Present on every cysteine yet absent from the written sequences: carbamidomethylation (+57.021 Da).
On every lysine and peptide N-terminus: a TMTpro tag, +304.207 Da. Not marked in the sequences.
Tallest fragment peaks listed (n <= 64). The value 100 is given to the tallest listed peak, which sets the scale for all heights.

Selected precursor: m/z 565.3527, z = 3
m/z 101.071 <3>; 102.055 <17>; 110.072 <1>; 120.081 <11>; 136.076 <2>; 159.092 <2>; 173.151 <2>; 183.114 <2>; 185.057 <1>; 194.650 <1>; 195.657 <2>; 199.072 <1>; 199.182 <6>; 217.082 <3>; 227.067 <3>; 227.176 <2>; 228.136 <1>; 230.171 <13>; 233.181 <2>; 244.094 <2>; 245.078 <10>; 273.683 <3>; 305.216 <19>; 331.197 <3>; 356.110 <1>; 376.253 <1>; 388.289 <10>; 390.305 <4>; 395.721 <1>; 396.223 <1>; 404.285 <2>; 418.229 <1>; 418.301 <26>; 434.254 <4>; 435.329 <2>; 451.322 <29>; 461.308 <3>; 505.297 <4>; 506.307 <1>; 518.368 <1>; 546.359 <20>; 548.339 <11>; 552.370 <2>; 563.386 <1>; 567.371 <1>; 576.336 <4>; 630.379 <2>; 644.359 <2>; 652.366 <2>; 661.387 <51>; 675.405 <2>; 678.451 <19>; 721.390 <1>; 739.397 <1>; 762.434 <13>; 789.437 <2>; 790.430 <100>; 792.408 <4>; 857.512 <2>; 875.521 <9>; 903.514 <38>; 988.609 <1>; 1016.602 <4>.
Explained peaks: 451.322: y1 +K; 678.451: y3 +LN; 418.301: b1 +L; 546.359: b2 +Q; 661.387: b3 +D; 790.430: b4 +E; 903.514: b5 +L; 1016.602: b6 +L; 548.339: y2-NH3; 644.359: b3-NH3; 390.305: a1; 518.368: a2; 762.434: a4; 875.521: a5; 988.609: a6; 199.182: internal LL-CO; 217.082: internal DE-CO; 227.067: internal DE-H2O; 227.176: internal LL; 228.136: internal LN; 244.094: internal QD; 245.078: internal DE; 101.071: immonium Q; 102.055: immonium E; 305.216: intact tag
Interpretation: LQDELLLNK
Confidence: secure
Other candidates: nothing close
Modified residues: only the fixed ones
Chemical formula: C64[13C]14H134N14[15N]4O22
Calculated mass: 1693.0271 Da
Error: +5.4 ppm
Intensity explained: 80%
Cleavages seen: 7 of 8
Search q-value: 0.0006
Observed mass: 1693.036 Da

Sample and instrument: Sample: Mus musculus. Sample conditions: material: medial prefrontal cortex. Peptides were generated by digestion with trypsin. Mass spectrometer used: Orbitrap Fusion Lumos.